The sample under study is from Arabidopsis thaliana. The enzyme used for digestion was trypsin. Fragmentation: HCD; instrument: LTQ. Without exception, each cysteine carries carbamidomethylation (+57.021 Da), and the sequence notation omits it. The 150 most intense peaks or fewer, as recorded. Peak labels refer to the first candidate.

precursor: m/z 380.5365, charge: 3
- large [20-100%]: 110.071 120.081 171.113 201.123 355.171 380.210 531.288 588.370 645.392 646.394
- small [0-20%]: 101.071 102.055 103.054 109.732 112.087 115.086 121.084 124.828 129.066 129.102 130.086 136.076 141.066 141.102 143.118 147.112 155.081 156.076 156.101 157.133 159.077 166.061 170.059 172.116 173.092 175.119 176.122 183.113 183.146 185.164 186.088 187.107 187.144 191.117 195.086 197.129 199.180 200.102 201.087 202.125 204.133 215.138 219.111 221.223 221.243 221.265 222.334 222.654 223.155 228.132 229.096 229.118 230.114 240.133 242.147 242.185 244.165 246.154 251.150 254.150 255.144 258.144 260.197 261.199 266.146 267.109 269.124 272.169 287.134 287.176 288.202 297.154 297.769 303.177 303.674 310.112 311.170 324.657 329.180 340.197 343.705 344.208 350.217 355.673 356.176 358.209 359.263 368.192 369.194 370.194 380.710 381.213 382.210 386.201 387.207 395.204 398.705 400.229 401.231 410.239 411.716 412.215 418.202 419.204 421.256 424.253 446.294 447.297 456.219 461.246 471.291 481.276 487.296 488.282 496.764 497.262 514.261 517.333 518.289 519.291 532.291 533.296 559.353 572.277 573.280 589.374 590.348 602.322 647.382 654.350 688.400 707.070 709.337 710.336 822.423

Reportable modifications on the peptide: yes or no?
Modifications to report: none.

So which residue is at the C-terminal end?
Arginine, R.

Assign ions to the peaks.
imm Q	101.071
imm H	110.071
imm R-NH3	112.087
imm F	120.081
imm F 13C	121.084
y1	175.119
y1 13C	176.122
a2	191.117
b2	219.111
y2-NH3	255.144
y2	272.169
internal HGD	310.112
internal VIH	350.217
y6²⁺	355.171
y6²⁺ 13C	355.673
y6²⁺ 13C2	356.176
y3	400.229
y3 13C	401.231
y7²⁺	411.716
y7²⁺ 13C	412.215
internal AVIH	421.256
y8²⁺	461.246
y9²⁺	496.764
y9²⁺ 13C	497.262
y5	572.277
y5 13C	573.280
y6	709.337
y6 13C	710.336
y7	822.423

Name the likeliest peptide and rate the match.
{"FAVIHGDQPR": "very high"}

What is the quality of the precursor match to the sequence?
Referenced to the computed m/z of 380.5367, the error is -0.6 ppm.

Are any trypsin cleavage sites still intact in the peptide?
Zero.